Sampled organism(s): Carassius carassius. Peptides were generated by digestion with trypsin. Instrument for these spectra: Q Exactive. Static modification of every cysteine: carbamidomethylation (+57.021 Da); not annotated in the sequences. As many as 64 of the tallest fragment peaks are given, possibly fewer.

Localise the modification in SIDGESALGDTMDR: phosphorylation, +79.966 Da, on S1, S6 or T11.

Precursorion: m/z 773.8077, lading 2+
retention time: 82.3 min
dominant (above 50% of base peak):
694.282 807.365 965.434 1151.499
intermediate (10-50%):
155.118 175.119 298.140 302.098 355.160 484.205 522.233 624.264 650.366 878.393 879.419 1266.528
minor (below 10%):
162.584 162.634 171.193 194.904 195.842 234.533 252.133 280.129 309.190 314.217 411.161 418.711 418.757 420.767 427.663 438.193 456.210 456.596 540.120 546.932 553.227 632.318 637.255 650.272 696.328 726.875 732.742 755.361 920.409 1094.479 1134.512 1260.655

The site turns out to be S1: S[Phospho]IDGESALGDTMDR. Compatible with y9 at 965.434, y11 at 1151.499 and y12 at 1266.528: S1. Not compatible: S6. A modification at S1 accounts for y6 at 694.282, y7 at 807.365 and y9 at 965.434, whereas one at T11 does not.

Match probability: 0.99
Annotated peaks:
  175.12 y1
  298.14 b3-H3PO4
  302.10 internal-DGE
  355.16 b4-H3PO4
  484.21 b5-H3PO4
  522.23 y4
  637.26 y5
  694.28 y6
  755.36 b8-H3PO4
  807.37 y7
  965.43 y9
  1094.48 y10
  1151.50 y11
  1266.53 y12